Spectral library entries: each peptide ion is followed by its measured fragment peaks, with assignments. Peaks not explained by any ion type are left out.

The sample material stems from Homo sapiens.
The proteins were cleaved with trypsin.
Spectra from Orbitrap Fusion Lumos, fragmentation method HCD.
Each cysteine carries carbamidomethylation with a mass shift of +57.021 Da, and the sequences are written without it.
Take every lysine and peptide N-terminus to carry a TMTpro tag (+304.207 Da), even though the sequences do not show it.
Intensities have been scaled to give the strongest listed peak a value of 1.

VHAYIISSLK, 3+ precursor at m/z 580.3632
1. 306.693 / 1.000 b3 2+
2. 388.225 / 0.862 b4 2+
3. 271.175 / 0.646 b2 2+
4. 738.468 / 0.432 y4
5. 451.320 / 0.320 y1
6. 612.379 / 0.237 b3
7. 444.767 / 0.217 b5 2+
8. 651.436 / 0.201 y3
9. 404.283 / 0.188 b1
10. 851.552 / 0.184 y5
11. 775.442 / 0.173 b4
12. 564.404 / 0.152 y2
13. 541.342 / 0.146 b2
14. 136.076 / 0.129 imm. Y
15. 110.071 / 0.074 imm. H
16. 888.526 / 0.061 b5
17. 964.636 / 0.035 y6
18. 535.820 / 0.035 b7-H2O 2+
19. 305.214 / 0.032 tag ion
20. 720.458 / 0.029 y4-H2O
21. 584.384 / 0.025 a3
22. 747.448 / 0.023 a4
23. 376.288 / 0.018 a1
24. 501.309 / 0.018 b6 2+
25. 633.426 / 0.015 y3-H2O
26. 833.541 / 0.014 y5-H2O
27. 513.348 / 0.014 a2
28. 860.531 / 0.013 a5
29. 544.824 / 0.010 b7 2+
Probability correct: 0.99

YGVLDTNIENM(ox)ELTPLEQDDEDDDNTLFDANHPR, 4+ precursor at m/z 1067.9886
1. 624.368 / 1.000 b3
2. 272.172 / 0.788 y2
3. 737.452 / 0.520 b4
4. 852.480 / 0.519 b5
5. 594.310 / 0.515 y5
6. 1179.003 / 0.400 y20 2+ iso1
7. 856.406 / 0.365 y7
8. 1180.654 / 0.324 b8
9. 709.338 / 0.298 y6
10. 1178.503 / 0.252 y20 2+
11. 1309.696 / 0.239 b9
12. 1185.582 / 0.236 y10 iso1
13. 525.299 / 0.234 b2
14. 175.119 / 0.232 y1
15. 468.278 / 0.225 b1
16. 969.492 / 0.216 y8
17. 1300.613 / 0.199 y11 iso1
18. 1184.582 / 0.189 y10
19. 953.528 / 0.187 b6
20. 409.231 / 0.183 y3
21. 391.128 / 0.152 ENM(ox) internal
22. 1299.613 / 0.139 y11
23. 523.273 / 0.135 y4
24. 1049.557 / 0.120 b7-H2O
25. 583.273 / 0.113 PLEQD internal
26. 1070.538 / 0.111 y9
27. 596.373 / 0.109 a3
28. 698.300 / 0.106 PLEQDD internal
29. 373.118 / 0.106 ENM(ox)-H2O internal
30. 1529.659 / 0.105 y13
31. 120.081 / 0.103 imm. F
Probability correct: 0.99